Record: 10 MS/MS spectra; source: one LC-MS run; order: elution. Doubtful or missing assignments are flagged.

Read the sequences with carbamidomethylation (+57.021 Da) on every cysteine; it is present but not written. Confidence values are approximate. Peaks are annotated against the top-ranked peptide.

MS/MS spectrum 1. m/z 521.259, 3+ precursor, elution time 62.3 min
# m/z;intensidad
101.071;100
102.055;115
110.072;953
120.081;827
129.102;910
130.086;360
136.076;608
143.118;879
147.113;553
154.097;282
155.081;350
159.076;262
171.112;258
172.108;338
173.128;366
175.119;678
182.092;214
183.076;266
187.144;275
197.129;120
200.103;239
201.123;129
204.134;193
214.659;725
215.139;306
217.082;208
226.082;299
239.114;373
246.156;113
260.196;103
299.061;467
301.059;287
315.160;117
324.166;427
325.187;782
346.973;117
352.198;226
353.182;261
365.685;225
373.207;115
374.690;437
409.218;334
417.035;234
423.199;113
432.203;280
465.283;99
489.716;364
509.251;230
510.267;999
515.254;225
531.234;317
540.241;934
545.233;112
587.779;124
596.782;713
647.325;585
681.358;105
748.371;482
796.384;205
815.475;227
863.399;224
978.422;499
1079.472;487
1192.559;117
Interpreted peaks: none made
Candidate: unknown
Precursor neutral mass: 1560.755 Da

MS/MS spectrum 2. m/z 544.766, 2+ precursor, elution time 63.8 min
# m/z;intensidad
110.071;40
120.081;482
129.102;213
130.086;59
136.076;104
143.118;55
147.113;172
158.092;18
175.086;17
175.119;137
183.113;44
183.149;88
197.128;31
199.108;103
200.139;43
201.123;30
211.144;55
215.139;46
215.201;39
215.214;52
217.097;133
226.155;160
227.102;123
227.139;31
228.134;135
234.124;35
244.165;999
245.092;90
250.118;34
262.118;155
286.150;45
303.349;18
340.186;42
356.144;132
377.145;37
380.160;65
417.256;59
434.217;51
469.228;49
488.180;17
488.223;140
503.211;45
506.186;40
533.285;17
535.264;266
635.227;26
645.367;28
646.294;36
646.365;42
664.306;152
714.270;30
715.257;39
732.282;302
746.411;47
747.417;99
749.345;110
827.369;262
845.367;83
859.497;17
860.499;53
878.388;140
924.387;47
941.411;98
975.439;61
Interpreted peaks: none made
Candidate: unidentified
Precursor neutral mass: 1087.517 Da

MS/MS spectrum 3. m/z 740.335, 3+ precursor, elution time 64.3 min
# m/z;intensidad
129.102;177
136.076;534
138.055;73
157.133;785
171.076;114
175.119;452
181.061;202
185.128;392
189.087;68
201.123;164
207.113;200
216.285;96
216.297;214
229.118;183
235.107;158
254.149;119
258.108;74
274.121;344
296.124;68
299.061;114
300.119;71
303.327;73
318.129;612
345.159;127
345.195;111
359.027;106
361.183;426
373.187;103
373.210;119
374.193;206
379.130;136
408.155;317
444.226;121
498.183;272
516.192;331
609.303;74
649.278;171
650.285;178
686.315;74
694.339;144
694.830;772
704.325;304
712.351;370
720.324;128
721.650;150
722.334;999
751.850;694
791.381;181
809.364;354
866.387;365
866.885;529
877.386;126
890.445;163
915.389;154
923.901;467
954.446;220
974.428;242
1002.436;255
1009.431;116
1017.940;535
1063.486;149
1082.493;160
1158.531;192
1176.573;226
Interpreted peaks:
157.13 a_2
175.12 y_1
185.13 b_2
254.15 b_3-H2O
361.18 y_3
373.21 b_4
686.32 y_12-NH3 2+
694.83 y_12 2+
720.32 y_6
751.85 y_13 2+
809.36 y_14 2+
866.39 y_15 2+
866.89 y_15 2+ 13C
915.39 y_16-NH3 2+
923.90 y_16 2+
974.43 y_17 2+
1009.43 y_18-NH3 2+
1017.94 y_18 2+
Candidate: ALSTN(+0.98)NDNPQEASRPFDADR
How sure: 65%
Close rivals: ALSTNN(+0.98)DNPQEASRPFDADR, probability 35%
Precursor neutral mass: 2217.983 Da

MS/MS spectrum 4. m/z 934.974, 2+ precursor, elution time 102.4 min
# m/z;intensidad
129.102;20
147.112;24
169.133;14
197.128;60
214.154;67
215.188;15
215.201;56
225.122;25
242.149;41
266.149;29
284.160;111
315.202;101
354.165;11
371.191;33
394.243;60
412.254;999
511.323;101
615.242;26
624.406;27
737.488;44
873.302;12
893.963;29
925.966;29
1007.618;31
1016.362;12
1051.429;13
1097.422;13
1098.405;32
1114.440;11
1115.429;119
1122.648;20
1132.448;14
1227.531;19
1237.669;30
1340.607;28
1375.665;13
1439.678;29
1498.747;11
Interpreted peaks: none made
Candidate: unassigned
Precursor neutral mass: 1867.933 Da

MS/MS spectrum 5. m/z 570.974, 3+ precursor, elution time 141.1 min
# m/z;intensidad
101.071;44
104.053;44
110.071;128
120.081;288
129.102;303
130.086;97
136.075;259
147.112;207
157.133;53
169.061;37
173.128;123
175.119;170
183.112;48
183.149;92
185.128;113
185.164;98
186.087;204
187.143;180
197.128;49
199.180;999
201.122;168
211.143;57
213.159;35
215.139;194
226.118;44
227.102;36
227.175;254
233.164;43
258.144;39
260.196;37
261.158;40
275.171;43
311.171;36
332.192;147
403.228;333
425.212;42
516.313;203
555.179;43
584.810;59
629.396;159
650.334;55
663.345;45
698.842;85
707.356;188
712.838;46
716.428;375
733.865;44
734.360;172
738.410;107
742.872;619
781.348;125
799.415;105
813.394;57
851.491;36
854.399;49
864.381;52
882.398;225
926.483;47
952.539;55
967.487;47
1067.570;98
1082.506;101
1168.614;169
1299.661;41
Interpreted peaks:
101.07 Q immonium
104.05 M immonium
129.10 y_1-H2O
130.09 y_1-NH3
147.11 y_1
157.13 internal IA-CO
173.13 internal IS-CO
183.11 internal IS-H2O
185.13 internal IA
186.09 internal AN
187.14 internal TI-CO
197.13 internal TI-H2O
199.18 a_2
201.12 internal IS
215.14 internal TI
227.18 b_2
258.14 y_2-NH3
275.17 y_2
332.19 y_3
403.23 y_4
516.31 y_5
584.81 y_11 2+
629.40 y_6
650.33 y_12 2+
698.84 y_13-NH3 2+
707.36 y_13 2+
716.43 y_7
733.87 y_14-H2O 2+
734.36 y_14-NH3 2+
742.87 y_14 2+
781.35 b_7
799.42 y_15 2+
854.40 a_8
864.38 b_8-H2O
882.40 b_8
1067.57 y_10
1082.51 b_10
1168.61 y_11
1299.66 y_12
Candidate: LIANMTDTISLIAGQK + a sodium ion in place of a proton (+21.982 Da) (site open)
How sure: 90%
Precursor neutral mass: 1709.900 Da

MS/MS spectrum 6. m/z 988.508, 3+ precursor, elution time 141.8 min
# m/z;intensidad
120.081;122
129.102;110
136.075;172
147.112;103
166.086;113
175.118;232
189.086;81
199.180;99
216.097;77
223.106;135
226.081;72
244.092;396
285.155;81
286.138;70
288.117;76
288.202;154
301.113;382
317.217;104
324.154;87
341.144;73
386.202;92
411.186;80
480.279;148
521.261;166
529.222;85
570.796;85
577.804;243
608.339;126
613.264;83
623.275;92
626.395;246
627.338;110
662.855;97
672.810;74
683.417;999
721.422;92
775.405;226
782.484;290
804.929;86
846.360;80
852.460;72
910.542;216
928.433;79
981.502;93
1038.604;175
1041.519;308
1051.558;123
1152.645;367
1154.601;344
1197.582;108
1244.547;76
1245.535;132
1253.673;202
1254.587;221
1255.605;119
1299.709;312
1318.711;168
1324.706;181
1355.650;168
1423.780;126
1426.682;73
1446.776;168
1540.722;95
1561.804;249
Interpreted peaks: none made
Candidate: no confident match
Precursor neutral mass: 2962.502 Da

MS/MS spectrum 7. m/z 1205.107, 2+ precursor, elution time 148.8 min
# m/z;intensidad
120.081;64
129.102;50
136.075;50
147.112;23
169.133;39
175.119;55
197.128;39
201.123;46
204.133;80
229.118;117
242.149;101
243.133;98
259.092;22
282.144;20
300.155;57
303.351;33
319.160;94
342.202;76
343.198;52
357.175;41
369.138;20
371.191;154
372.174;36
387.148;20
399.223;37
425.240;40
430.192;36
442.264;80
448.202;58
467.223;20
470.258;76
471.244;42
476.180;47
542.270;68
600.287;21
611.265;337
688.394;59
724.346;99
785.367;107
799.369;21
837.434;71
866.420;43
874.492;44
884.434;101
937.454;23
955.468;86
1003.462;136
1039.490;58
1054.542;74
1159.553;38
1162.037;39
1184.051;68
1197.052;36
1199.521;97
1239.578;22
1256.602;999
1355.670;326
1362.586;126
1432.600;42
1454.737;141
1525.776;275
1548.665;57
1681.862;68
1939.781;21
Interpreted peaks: none made
Candidate: unknown
Precursor neutral mass: 2408.199 Da

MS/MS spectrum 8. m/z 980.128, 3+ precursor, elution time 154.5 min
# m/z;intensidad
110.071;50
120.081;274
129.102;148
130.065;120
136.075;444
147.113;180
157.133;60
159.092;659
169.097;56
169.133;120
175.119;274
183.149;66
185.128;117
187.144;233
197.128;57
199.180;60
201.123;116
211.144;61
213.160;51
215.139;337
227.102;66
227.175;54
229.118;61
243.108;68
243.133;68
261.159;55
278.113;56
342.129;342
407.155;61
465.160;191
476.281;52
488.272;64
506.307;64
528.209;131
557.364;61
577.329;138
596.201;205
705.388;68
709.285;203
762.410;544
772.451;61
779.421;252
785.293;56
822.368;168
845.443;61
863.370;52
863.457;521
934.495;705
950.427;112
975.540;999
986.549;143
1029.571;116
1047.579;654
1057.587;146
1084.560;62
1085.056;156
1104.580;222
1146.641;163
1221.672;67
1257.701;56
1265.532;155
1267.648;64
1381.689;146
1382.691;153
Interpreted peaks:
157.13 internal IA-CO
159.09 W immonium
185.13 internal IA
199.18 internal IL-CO
213.16 internal VI
227.10 internal EP
227.18 internal IL
342.13 internal DEP
465.16 b_3
476.28 y_4
528.21 internal PEDW
577.33 y_5
596.20 b_4
705.39 y_6
709.29 b_5
762.41 y_7
822.37 b_6
845.44 y_8-H2O
863.46 y_8
934.50 y_9
950.43 b_7
1029.57 y_10-H2O
1047.58 y_10
1146.64 y_11
1265.53 b_10
Candidate: MM(+15.99)WMILQADEPEDWVIATGQTTSVR(+14.02)
How sure: 30%
Close rivals: M(+15.99)MWMILQADEPEDWVIATGQTTSVR(+14.02), probability 20%; MMW(+15.99)MILQADEPEDWVIATGQTTSVR(+14.02), probability 5%; other, probability 45%
Precursor neutral mass: 2937.362 Da

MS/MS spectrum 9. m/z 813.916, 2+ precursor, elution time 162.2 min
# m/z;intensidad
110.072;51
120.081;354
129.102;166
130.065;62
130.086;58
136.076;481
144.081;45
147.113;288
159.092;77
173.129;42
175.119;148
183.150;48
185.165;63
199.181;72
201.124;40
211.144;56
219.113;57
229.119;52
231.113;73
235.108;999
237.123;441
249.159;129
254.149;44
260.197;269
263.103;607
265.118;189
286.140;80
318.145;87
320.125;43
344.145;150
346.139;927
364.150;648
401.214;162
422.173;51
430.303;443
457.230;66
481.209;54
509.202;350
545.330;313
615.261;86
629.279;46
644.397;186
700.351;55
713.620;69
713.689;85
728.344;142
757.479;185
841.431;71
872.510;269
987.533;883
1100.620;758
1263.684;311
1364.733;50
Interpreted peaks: none made
Candidate: unassigned
Precursor neutral mass: 1625.817 Da

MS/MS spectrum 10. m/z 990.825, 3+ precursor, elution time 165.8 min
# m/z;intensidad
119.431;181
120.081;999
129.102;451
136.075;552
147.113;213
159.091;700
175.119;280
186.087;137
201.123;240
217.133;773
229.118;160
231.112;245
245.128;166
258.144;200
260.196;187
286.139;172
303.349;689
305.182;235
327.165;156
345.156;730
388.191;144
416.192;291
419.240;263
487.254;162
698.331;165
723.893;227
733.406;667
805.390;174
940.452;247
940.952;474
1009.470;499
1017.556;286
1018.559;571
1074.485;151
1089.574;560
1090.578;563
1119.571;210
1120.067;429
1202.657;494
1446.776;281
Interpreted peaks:
120.08 F immonium
129.10 y_1-H2O
136.08 Y immonium
147.11 y_1
258.14 a_3
286.14 b_3
305.18 y_3
723.89 y_13 2+
733.41 y_7
940.95 b_16 2+
1089.57 y_10
1090.58 y_10 13C
1202.66 y_11
1446.78 y_13
Candidate: EGVLNN(+0.98)YHSTLFM(+15.99)PFIDQISELVGTK picked at isotope +1
How sure: 45%
Close rivals: EGVLN(+0.98)NYHSTLFM(+15.99)PFIDQISELVGTK picked at isotope +1, probability 40%; other, probability 15%
Precursor neutral mass: 2969.453 Da (M+1 peak)

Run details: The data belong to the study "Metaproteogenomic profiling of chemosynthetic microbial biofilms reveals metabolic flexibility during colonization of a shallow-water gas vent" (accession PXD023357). Sample conditions: organism: microbial mat metagenome (Epsilon- and Gammaproteobacteria); material: filamentous microbial biofilm; setting: shallow-water marine gas vent, about 3 m depth; extract: total protein, Laemmli buffer and urea, in-gel trypsin digest; method: label-free nanoLC-MS/MS, C18, Q Exactive HF, data-dependent acquisition. Digestion enzyme: trypsin.